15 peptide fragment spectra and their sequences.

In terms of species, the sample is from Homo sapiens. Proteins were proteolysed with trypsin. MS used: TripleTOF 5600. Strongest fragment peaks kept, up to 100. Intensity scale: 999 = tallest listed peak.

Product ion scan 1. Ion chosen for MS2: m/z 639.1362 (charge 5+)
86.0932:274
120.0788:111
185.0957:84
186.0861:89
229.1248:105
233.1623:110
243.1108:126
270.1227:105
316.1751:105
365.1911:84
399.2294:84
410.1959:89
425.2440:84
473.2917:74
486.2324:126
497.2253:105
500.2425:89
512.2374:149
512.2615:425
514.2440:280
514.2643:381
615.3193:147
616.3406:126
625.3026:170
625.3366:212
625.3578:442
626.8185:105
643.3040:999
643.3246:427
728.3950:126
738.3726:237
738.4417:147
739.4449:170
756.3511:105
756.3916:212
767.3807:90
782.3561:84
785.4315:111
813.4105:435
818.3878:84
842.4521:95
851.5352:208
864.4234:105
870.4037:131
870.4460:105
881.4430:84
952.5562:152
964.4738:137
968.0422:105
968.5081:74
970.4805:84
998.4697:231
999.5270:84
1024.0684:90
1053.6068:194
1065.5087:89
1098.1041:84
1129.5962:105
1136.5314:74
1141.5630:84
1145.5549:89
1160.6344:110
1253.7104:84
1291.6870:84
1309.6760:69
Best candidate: RLEDELGGQFLDLSLHDTVTTLILGGHNK (prob. 0.90)
Precursor mass error: -5.5 ppm
Fragment ions: 512.26 = y(5); 625.34 = y(6) +L; 952.56 = y(9) +TLI; 1053.61 = y(10) +T; 1253.71 = y(12) +TV; 1024.07 = y(19)++; 399.23 = b(3) +RLE; 514.26 = b(4) +D; 643.30 = b(5) +E; 756.39 = b(6) +L; 813.41 = b(7) +G; 870.45 = b(8) +G; 1145.55 = b(10) +QF; 625.30 = b(5)-H2O; 738.37 = b(6)-H2O; 728.40 = a(6); 243.11 = internal GGQ; 365.19 = internal LGGH; 120.08 = imm. F

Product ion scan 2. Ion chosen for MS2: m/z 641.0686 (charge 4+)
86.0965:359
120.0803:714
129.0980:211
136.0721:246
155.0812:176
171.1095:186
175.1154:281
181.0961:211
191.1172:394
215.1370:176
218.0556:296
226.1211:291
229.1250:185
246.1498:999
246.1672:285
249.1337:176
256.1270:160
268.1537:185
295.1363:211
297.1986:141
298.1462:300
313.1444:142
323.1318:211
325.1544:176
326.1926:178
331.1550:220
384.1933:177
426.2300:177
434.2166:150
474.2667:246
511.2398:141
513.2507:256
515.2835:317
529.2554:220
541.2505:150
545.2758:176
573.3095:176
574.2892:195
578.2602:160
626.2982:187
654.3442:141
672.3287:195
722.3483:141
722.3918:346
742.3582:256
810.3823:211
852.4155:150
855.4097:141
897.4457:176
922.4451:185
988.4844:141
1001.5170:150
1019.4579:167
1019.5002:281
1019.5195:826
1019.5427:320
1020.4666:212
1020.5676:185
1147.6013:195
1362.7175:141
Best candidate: AFGPGLEPTGC(cam)IVDKPAEFTIDAR (prob. 0.90)
Precursor mass error: -7.0 ppm
Fragment ions: 181.10 = y(3)++ +DAR; 474.27 = y(4) +I; 722.39 = y(6) +FT; 922.45 = y(8) +AE; 1019.52 = y(9) +P; 1147.60 = y(10) +K; 672.33 = b(7); 229.13 = y(2)-NH3; 1001.52 = y(9)-H2O; 852.42 = b(9)-H2O; 191.12 = a(2); 256.13 = internal PTG; 86.10 = imm. L/I; 120.08 = imm. F

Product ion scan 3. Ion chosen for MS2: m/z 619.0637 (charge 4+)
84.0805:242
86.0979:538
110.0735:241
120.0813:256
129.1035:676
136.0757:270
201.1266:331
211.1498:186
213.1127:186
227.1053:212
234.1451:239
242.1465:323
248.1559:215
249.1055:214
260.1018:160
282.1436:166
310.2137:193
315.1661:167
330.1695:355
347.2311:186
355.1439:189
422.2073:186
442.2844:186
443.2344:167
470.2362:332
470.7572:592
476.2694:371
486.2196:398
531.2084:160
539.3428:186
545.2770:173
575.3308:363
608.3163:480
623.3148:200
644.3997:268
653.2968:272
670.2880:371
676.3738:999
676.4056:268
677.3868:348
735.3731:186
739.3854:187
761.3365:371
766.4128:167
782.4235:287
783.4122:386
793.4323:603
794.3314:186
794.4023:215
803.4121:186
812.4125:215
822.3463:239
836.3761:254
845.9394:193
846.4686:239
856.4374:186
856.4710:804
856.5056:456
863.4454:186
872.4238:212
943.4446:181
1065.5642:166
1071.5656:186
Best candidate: IQEDPSLC(cam)GDKPSISAVTVELSK (prob. 0.90)
Precursor mass error: -6.5 ppm
Fragment ions: 234.15 = y(2) +SK; 347.23 = y(3) +L; 476.27 = y(4) +E; 575.33 = y(5) +V; 845.94 = y(16)++; 242.15 = b(2) +IQ; 486.22 = b(4) +ED; 129.10 = y(1)-H2O; 84.08 = imm. K-NH3; 86.10 = imm. L/I

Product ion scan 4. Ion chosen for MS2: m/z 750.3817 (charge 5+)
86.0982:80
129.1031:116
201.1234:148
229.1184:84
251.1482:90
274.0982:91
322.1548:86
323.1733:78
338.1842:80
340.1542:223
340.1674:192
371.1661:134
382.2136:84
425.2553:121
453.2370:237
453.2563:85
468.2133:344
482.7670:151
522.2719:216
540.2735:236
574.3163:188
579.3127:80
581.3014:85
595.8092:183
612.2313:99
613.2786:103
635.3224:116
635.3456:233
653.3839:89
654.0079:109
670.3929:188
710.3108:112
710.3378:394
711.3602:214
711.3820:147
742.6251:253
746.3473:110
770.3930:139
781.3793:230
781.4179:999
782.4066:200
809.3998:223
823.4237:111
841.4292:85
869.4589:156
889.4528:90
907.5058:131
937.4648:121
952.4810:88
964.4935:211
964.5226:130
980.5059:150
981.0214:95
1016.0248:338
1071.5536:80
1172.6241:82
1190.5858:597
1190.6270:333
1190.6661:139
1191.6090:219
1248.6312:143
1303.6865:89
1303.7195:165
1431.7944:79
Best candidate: TTHLSIQPPSADLEVQAGQEDVKLPEGPVHEGAGLK (prob. 0.90)
Precursor mass error: -10.5 ppm
Fragment ions: 574.32 = y(6); 711.38 = y(7) +H; 907.51 = y(9) +PV; 964.52 = y(10) +G; 482.77 = y(10)++; 1190.63 = y(12) +PE; 595.81 = y(12)++; 1303.69 = y(13) +L; 1431.79 = y(14) +K; 980.51 = y(19)++; 654.01 = y(19)+++; 1016.02 = y(20)++ +A; 340.17 = b(3) +TTH; 453.24 = b(4) +L; 540.27 = b(5) +S; 781.42 = b(7) +IQ; 1248.63 = b(12); 129.10 = y(1)-H2O; 1172.62 = y(12)-H2O; 1071.55 = y(21)-NH3++; 322.15 = b(3)-H2O; 522.27 = b(5)-H2O; 635.35 = b(6)-H2O; 382.21 = b(7)-H2O++; 201.12 = internal LS; 229.12 = internal DL; 251.15 = internal HL; 323.17 = internal QPP; 338.18 = internal HLS; 613.28 = internal PSADLE; 86.10 = imm. L/I

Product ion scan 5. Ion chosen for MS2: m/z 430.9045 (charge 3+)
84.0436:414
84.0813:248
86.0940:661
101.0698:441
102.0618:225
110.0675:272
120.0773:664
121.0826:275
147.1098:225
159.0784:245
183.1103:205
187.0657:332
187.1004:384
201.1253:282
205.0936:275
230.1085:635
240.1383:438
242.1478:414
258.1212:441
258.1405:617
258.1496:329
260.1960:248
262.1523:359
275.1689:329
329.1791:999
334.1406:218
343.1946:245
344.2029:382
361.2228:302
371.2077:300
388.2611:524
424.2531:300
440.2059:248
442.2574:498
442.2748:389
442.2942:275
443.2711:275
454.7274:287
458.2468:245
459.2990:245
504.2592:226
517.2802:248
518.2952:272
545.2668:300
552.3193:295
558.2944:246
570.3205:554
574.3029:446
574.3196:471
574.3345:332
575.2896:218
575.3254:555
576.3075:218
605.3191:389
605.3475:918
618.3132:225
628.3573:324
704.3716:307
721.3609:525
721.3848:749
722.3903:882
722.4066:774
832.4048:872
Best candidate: VTGALQFGELQK (prob. 0.99)
Precursor mass error: -4.9 ppm
Fragment ions: 147.11 = y(1) +K; 275.17 = y(2) +Q; 388.26 = y(3) +L; 574.32 = y(5) +GE; 721.38 = y(6) +F; 517.28 = y(9)++ +ALQ; 201.13 = b(2) +VT; 258.14 = b(3) +G; 329.18 = b(4) +A; 442.26 = b(5) +L; 570.32 = b(6) +Q; 704.37 = y(6)-NH3; 832.40 = y(7)-NH3; 183.11 = b(2)-H2O; 240.14 = b(3)-H2O; 424.25 = b(5)-H2O; 552.32 = b(6)-H2O; 242.15 = internal GAL; 343.19 = internal TGAL; 84.04 = imm. E-H2O; 84.08 = imm. K-NH3; 86.09 = imm. L/I; 101.07 = imm. Q; 120.08 = imm. F

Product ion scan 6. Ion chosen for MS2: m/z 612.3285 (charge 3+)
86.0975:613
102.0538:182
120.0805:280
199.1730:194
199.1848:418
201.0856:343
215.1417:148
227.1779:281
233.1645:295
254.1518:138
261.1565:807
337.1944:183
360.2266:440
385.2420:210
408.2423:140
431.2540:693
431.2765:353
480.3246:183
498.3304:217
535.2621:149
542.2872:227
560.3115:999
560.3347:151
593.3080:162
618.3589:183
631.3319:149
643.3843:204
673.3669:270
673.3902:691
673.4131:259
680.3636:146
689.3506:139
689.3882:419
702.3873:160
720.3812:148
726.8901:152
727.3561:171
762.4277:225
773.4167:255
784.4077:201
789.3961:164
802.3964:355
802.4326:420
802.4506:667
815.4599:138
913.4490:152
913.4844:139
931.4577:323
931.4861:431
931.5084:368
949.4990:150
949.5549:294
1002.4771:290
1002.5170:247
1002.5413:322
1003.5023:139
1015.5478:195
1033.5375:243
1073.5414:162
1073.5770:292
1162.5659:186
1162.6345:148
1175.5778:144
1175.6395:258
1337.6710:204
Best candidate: LLGTIYTAAEEIEAVGGK (prob. 0.99)
Precursor mass error: -4.7 ppm
Fragment ions: 261.16 = y(3) +GGK; 360.23 = y(4) +V; 431.25 = y(5) +A; 560.31 = y(6) +E; 673.39 = y(7) +I; 337.19 = y(7)++; 802.43 = y(8) +E; 931.49 = y(9) +E; 1002.52 = y(10) +A; 1073.54 = y(11) +A; 1337.67 = y(13) +YT; 227.18 = b(2) +LL; 385.24 = b(4) +GT; 498.33 = b(5) +I; 762.43 = b(7) +YT; 1033.54 = b(10) +AAE; 542.29 = y(6)-H2O; 784.41 = y(8)-H2O; 913.45 = y(9)-H2O; 480.32 = b(5)-H2O; 643.38 = b(6)-H2O; 815.46 = b(8)-H2O; 1015.55 = b(10)-H2O; 201.09 = internal AE; 215.14 = internal TI; 86.10 = imm. L/I; 102.05 = imm. E

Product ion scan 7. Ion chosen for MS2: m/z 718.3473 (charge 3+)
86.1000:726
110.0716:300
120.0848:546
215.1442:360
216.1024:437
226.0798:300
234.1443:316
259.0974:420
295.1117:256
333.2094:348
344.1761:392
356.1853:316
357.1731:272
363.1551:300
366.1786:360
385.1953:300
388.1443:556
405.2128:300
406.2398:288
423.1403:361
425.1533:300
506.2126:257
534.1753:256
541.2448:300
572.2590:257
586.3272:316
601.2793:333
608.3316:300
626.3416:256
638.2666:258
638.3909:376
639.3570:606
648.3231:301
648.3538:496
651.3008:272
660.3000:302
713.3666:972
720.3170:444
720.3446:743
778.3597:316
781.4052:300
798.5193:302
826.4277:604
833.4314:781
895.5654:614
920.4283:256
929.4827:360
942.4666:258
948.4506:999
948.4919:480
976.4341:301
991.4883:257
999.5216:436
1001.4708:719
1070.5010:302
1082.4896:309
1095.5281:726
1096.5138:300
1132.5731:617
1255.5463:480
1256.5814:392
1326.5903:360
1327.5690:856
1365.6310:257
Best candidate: QLLSLTNQC(cam)FDIEEEVSK (prob. 0.90)
Precursor mass error: -7.3 ppm
Fragment ions: 234.14 = y(2) +SK; 333.21 = y(3) +V; 720.34 = y(6) +EEE; 833.43 = y(7) +I; 948.45 = y(8) +D; 1095.53 = y(9) +F; 1255.55 = y(10) +C(cam); 638.39 = b(6)-H2O

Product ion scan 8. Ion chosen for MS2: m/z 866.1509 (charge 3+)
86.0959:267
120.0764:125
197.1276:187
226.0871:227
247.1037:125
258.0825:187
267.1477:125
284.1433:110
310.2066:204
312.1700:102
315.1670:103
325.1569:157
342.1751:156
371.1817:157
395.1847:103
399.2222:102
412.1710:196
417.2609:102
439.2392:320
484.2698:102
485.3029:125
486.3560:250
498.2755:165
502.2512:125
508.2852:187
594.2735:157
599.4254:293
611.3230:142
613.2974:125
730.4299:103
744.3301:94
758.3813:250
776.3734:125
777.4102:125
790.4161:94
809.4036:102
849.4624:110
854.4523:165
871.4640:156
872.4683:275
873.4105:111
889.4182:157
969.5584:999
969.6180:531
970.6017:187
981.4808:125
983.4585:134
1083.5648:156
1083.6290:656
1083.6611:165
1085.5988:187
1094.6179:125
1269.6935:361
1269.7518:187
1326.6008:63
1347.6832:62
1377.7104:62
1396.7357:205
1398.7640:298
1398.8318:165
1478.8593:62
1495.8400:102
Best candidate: QNVSSLFLPVIESVNPC(cam)LILVVR (prob. 0.90)
Precursor mass error: -5.8 ppm
Fragment ions: 599.43 = y(5); 485.30 = y(8)++ +PC(cam)L; 1083.63 = y(9) +N; 1269.75 = y(11) +SV; 1398.76 = y(12) +E; 342.18 = b(3) +QNV; 1085.60 = b(10); 325.16 = b(3)-NH3; 611.32 = b(6)-H2O; 758.38 = b(7)-H2O; 871.46 = b(8)-H2O; 872.47 = b(8)-NH3; 1396.74 = b(13)-H2O; 1495.84 = b(14)-H2O; 86.10 = imm. L/I

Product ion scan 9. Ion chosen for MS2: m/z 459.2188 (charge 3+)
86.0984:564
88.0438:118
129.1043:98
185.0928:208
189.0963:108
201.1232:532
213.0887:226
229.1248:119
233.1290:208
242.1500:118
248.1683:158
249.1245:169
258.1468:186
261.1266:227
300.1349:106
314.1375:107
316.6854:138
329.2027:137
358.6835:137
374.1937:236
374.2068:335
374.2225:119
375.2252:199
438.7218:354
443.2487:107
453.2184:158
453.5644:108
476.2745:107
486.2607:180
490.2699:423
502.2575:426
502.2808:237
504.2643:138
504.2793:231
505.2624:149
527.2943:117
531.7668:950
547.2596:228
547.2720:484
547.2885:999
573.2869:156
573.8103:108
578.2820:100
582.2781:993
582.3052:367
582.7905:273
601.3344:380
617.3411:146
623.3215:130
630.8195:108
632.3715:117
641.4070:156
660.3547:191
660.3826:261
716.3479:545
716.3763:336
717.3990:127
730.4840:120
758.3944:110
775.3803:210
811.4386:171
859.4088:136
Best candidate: DPTWEDRFPGR (prob. 0.99)
Precursor mass error: +2.1 ppm
Fragment ions: 476.27 = y(4); 632.37 = y(5) +R; 316.69 = y(5)++; 374.19 = y(6)++ +D; 438.72 = y(7)++ +E; 531.77 = y(8)++ +W; 582.28 = y(9)++ +T; 630.82 = y(10)++ +P; 213.09 = b(2) +DP; 314.14 = b(3) +T; 859.41 = y(7)-NH3; 573.29 = y(9)-H2O++; 185.09 = a(2); 453.22 = precursor-H2O+++

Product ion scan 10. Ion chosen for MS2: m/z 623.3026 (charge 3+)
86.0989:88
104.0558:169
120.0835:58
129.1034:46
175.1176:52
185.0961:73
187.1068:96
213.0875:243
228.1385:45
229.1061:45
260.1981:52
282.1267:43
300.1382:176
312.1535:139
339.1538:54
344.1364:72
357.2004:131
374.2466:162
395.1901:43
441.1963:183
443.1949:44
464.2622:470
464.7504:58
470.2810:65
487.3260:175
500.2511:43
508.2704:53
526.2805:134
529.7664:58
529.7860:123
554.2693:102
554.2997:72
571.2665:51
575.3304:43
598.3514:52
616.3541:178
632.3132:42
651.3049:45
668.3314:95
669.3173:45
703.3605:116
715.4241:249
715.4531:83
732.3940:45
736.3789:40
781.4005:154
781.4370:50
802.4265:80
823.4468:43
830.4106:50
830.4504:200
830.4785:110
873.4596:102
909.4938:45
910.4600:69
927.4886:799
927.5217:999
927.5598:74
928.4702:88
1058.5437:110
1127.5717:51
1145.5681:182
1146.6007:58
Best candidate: (pyro)-QPRVAC(cam)DVEVDGVRER (prob. 0.90)
Precursor mass error: -7.8 ppm
Fragment ions: 175.12 = y(1) +R; 616.35 = y(5); 830.45 = y(7) +VD; 1058.54 = y(9) +VE; 529.79 = y(9)++; 830.41 = y(14)++; 464.26 = b(4); 598.35 = y(5)-H2O

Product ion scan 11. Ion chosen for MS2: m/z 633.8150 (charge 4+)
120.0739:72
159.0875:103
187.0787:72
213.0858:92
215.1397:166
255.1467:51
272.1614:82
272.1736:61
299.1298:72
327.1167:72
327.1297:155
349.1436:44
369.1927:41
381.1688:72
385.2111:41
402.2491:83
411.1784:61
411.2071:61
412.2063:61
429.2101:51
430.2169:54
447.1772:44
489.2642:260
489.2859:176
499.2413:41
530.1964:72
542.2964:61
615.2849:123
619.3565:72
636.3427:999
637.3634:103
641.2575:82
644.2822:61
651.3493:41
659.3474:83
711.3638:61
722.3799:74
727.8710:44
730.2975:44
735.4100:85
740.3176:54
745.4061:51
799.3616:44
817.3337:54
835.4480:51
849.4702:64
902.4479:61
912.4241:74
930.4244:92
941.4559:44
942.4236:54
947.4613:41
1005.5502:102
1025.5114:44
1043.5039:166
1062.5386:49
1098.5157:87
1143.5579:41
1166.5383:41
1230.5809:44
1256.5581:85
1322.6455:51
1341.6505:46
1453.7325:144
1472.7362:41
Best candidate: ELWLYDNHISSLPDNVFSNLR (prob. 0.90)
Precursor mass error: -5.4 ppm
Fragment ions: 402.25 = y(3) +NLR; 489.29 = y(4) +S; 636.34 = y(5) +F; 735.41 = y(6) +V; 849.47 = y(7) +N; 429.21 = b(3) +ELW; 542.30 = b(4) +L; 947.46 = y(8)-NH3; 722.38 = y(13)-H2O++; 1043.50 = y(18)-H2O++; 411.21 = b(3)-H2O; 1453.73 = b(12)-H2O; 215.14 = a(2); 327.13 = internal PDN; 530.20 = internal YDNH

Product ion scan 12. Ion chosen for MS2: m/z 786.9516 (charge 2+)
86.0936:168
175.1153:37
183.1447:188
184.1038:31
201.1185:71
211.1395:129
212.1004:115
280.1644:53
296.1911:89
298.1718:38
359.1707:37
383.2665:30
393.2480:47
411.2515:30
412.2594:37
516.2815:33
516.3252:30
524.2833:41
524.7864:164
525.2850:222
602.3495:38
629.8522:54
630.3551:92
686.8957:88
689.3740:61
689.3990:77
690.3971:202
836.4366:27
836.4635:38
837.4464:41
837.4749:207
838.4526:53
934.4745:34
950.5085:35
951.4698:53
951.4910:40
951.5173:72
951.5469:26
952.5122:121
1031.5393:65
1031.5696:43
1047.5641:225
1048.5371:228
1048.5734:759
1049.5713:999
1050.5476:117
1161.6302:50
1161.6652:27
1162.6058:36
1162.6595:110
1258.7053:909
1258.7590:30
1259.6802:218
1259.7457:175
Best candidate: RLAALPNVYEVISK (prob. 0.90)
Precursor mass error: -9.5 ppm
Fragment ions: 837.47 = y(7); 951.52 = y(8) +N; 1048.57 = y(9) +P; 524.79 = y(9)++; 1161.67 = y(10) +L; 412.26 = b(4); 934.47 = y(8)-NH3; 1031.54 = y(9)-NH3; 516.28 = y(9)-NH3++; 86.09 = imm. L/I; 1049.57 = y(9) isotope

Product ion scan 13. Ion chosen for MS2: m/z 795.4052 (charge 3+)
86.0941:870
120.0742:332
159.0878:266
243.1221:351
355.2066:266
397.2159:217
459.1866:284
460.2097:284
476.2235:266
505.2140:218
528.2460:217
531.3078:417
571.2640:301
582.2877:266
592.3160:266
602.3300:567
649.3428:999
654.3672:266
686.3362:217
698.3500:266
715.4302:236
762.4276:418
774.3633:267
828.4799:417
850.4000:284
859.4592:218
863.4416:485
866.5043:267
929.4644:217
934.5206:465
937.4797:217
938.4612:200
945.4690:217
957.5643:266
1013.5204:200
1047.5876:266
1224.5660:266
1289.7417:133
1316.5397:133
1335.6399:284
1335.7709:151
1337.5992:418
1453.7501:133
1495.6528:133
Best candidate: FSSSSPFQNLEIIATLGVGGFGR (prob. 0.90)
Precursor mass error: -9.8 ppm
Fragment ions: 592.32 = y(6); 649.34 = y(7) +G; 762.43 = y(8) +L; 934.52 = y(10) +AT; 1047.59 = y(11) +I; 1289.74 = y(13) +EI; 1224.57 = b(11); 476.22 = y(5)-NH3; 86.09 = imm. L/I

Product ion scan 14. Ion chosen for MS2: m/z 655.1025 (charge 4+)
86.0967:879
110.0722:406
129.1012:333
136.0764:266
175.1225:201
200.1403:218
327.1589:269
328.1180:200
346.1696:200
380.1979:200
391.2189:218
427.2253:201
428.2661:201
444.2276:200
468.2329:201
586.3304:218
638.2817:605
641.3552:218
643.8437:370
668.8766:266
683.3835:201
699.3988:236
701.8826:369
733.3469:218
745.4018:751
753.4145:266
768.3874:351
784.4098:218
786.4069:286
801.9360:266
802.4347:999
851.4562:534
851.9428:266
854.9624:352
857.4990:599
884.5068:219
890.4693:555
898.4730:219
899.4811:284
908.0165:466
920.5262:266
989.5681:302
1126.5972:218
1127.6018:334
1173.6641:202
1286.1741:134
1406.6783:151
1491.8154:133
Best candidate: NTETPFLLVLSYLHVHTALFSSK (prob. 0.90)
Precursor mass error: -5.4 ppm
Fragment ions: 753.41 = y(7); 890.47 = y(8) +H; 1126.60 = y(10) +HV; 701.88 = y(12)++ +YL; 745.40 = y(13)++ +S; 801.94 = y(14)++ +L; 851.46 = y(15)++ +V; 908.02 = y(16)++ +L; 1491.82 = b(13); 129.10 = y(1)-H2O; 899.48 = y(16)-NH3++; 328.12 = b(3)-NH3; 898.47 = b(8)-H2O; 86.10 = imm. L/I; 110.07 = imm. H; 136.08 = imm. Y

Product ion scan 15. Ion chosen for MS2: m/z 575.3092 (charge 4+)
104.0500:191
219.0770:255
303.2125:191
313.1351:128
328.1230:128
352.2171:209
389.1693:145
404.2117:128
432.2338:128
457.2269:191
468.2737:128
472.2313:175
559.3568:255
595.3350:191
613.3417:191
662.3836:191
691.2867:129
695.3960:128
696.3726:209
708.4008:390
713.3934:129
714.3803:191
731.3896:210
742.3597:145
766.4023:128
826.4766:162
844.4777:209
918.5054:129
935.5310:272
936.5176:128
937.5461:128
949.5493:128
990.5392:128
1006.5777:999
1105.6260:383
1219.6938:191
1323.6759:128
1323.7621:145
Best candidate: QIKPYTLMSMVANLLYEKR (prob. 0.90)
Precursor mass error: -8.6 ppm
Fragment ions: 303.21 = y(2) +KR; 708.40 = y(5) +LYE; 935.53 = y(7) +NL; 468.27 = y(7)++; 1006.58 = y(8) +A; 1105.63 = y(9) +V; 844.48 = b(7); 918.51 = y(7)-NH3; 613.34 = b(5)-NH3; 713.39 = b(6)-H2O; 714.38 = b(6)-NH3; 826.48 = b(7)-H2O; 219.08 = internal MS; 104.05 = imm. M